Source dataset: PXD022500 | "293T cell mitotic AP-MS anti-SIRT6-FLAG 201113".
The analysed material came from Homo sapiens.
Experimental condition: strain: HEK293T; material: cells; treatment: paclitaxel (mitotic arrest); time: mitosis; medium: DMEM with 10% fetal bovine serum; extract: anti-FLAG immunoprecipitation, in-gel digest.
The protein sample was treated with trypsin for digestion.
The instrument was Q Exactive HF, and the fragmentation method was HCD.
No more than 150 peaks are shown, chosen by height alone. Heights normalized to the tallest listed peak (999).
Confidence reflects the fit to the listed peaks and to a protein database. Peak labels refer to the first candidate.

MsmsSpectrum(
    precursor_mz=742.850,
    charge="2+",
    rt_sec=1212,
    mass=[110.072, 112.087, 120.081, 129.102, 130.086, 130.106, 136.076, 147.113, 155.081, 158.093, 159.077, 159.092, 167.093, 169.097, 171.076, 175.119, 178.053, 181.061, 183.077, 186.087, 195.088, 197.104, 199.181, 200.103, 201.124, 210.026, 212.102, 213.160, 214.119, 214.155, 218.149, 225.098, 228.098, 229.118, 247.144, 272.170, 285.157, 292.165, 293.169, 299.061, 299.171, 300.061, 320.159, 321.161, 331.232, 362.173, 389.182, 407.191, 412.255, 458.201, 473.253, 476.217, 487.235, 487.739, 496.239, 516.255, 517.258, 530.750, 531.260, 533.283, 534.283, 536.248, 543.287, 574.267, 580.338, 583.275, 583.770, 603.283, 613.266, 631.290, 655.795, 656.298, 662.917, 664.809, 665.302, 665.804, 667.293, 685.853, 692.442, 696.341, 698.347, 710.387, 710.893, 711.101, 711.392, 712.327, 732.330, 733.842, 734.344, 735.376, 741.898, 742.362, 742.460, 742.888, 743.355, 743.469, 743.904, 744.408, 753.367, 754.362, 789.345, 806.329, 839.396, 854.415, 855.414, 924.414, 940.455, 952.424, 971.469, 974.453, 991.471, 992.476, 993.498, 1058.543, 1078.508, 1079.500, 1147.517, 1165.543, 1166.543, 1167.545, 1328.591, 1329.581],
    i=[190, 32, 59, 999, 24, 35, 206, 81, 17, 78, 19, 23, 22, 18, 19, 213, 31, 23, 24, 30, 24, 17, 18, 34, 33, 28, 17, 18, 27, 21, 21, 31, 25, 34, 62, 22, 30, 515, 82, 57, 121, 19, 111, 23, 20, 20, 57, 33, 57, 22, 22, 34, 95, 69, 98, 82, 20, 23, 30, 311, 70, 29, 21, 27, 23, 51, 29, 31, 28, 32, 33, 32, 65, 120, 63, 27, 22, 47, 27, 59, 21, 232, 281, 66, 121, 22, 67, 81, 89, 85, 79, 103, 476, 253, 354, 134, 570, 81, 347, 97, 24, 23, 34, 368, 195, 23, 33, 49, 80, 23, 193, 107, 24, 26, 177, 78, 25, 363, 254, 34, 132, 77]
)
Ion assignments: 175.119 y1 +R | 533.283 y5 | 696.341 y6 +Y | 753.367 y7 +G | 854.415 y8 +T | 991.471 y9 +H | 496.239 y9^2 | 1078.508 y10 +S | 1165.543 y11 +S | 583.275 y11^2 | 1328.591 y12 +Y | 664.809 y12^2 | 320.159 b2 +[+57.0215]-VY | 407.191 b3 +S | 631.290 b5 +SH | 732.330 b6 +T | 789.345 b7 +G | 952.424 b8 +Y | 655.795 b12^2 | 158.093 y1-NH3 | 516.255 y5-NH3 | 974.453 y9-NH3 | 487.235 y9-H2O^2 | 530.750 y10-H2O^2 | 1147.517 y11-H2O | 574.267 y11-H2O^2 | 389.182 b3-H2O | 476.217 b4-H2O | 613.266 b5-H2O | 129.102 a1 | 292.165 a2 | 924.414 a8 | 733.842 parent-H2O^2 | 734.344 parent-NH3^2 | 155.081 internal PG | 159.077 internal TG | 197.104 internal SH-CO | 212.102 internal PGG | 225.098 internal SH | 110.072 H immonium | 112.087 R-NH3 immonium | 120.081 F immonium | 136.076 Y immonium | 130.106 a1 13C | 293.169 a2 13C | 321.161 b2 13C | 487.739 y9-H2O^2 13C | 517.258 y5-NH3 13C | 534.283 y5 13C | 656.298 b12^2 13C | 855.414 y8 13C | 992.476 y9 13C | 1166.543 y11 13C | 1167.545 y11 13C2
Match: [+57.0215]-VYSSHTGYPGGFR, probability 70%
Observed mass: 1483.685 Da